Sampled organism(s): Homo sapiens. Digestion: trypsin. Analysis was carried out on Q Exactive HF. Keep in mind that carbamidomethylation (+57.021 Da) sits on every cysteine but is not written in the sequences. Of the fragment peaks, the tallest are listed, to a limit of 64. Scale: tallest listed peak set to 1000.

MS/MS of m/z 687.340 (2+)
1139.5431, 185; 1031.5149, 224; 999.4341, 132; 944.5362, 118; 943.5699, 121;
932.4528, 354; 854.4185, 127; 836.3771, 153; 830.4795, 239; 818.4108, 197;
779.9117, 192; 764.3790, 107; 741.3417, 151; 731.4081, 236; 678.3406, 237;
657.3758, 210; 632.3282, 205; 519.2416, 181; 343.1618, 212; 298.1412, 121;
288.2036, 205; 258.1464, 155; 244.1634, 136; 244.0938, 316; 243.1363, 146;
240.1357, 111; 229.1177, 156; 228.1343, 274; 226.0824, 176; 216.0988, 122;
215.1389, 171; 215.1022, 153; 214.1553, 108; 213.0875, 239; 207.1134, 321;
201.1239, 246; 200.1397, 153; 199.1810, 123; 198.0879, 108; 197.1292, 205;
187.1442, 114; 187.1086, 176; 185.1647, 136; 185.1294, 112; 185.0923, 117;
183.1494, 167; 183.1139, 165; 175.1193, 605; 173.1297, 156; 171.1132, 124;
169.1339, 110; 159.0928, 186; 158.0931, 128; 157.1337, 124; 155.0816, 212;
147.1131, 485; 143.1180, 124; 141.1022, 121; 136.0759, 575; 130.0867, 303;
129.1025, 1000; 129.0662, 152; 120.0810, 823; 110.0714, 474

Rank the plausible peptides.
QDVVNWLNEEK
Assignment confidence: secure
Close rivals: none

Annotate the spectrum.
147.1131 = y1, 519.2416 = y4, 632.3282 = y5, 818.4108 = y6, 932.4528 = y7, 1031.5149 = y8, 244.0938 = b2, 343.1618 = b3, 129.1025 = y1-H2O, 130.0867 = y1-NH3, 258.1464 = y2-H2O, 226.0824 = b2-H2O, 216.0988 = a2, 678.3406 = parent-H2O++, 159.0928 = Imm-W

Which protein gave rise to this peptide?
Serine/threonine-protein phosphatase 6 regulatory subunit 1 (PPP6R1, Q9UPN7), residues 180 to 190.

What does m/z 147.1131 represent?
m/z: 147.1131 | Ion: y1 | Description: the last residue (K), charge 1+

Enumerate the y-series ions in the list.
y1, y4, y5, y6, y7 and y8.

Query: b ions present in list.
b2 and b3.